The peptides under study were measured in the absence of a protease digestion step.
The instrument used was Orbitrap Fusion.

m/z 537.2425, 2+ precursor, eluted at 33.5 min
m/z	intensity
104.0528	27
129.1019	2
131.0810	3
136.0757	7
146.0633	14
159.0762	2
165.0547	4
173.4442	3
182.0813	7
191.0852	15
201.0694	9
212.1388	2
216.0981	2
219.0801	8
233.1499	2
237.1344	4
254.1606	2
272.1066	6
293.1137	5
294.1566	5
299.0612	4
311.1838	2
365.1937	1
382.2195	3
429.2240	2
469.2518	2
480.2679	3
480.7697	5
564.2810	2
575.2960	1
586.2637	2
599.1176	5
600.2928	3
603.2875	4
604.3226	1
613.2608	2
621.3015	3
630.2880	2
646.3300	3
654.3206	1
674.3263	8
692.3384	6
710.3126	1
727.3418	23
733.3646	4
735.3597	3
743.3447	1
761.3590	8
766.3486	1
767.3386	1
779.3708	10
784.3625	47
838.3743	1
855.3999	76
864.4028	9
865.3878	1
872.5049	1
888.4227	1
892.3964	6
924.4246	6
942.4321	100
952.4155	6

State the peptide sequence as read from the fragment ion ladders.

Charge 2+ and m/z 537.2425 put the neutral mass of the precursor at 1072.470 Da.

From the C-terminus, the y series, with water plus one proton (19.018) as its origin:
y1 182.0813: +163.0635 = Y
y(n) 630.2880: +448.2067 = a stretch of undetermined residues
y(n) 727.3418: +97.0538 = P
y(n) 784.3625: +57.0207 = G
y(n) 855.3999: +71.0374 = A
y(n) 942.4321: +87.0322 = S
Delta (MH+ - last y): 131.05 = M

Here is the b series, read from the N-terminus and starting from a proton (1.007):
b2 219.0801: +218.0728 = a gap that may be A + M(+15.99), or M + S (this step gives no order)
b(n) 600.2928: +381.2127 = a stretch of undetermined residues
b(n) 892.3964: +292.1036 = a gap that may be E + Y (this step gives no order)
Final b -> MH+ less water: 163.07 = Y

Across the two ladders, b 600.2928 to the complement of y 630.2880: 156.10 = R

Reading, N- to C-terminus: MSAGPR(292.1036 Da)Y (unresolved stretches are given as masses).

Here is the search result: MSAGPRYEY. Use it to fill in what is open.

292.1036 Da is YE, whose residues add up to 292.106.
Total: 1072.465 Da calculated, 1072.470 Da from the precursor.

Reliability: 99%
Matched peaks: {"182.0813": "y(1)", "630.2880": "y(4)", "727.3418": "y(5)", "784.3625": "y(6)", "855.3999": "y(7)", "942.4321": "y(8)", "219.0801": "b(2)", "600.2928": "b(6)", "892.3964": "b(8)", "293.1137": "y(2)-H2O", "613.2608": "y(4)-NH3", "710.3126": "y(5)-NH3", "766.3486": "y(6)-H2O", "767.3386": "y(6)-NH3", "838.3743": "y(7)-NH3", "924.4246": "y(8)-H2O", "201.0694": "b(2)-H2O", "272.1066": "b(3)-H2O", "191.0852": "a(2)", "864.4028": "a(8)", "131.0810": "int SA-CO", "159.0762": "int SA", "216.0981": "int SAG", "254.1606": "int PR", "311.1838": "int GPR", "382.2195": "int AGPR", "104.0528": "M immonium", "136.0757": "Y immonium"}